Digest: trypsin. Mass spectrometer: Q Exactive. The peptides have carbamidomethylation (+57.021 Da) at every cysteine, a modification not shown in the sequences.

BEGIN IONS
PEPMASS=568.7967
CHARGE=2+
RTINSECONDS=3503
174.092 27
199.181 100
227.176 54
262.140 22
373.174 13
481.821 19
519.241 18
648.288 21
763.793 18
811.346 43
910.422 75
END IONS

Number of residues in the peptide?
A total of 10 residues.

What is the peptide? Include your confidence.
IIVYEGAEDK
Confidence in the match: high, 99%

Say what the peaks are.
199.18 a2, 227.18 b2, 262.14 y2, 373.17 y3-H2O, 519.24 y5, 648.29 y6, 811.35 y7, 910.42 y8

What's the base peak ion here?
Ion: a2. m/z: 199.181. Corresponds to the first 2 residues (II), charge 1+, minus CO.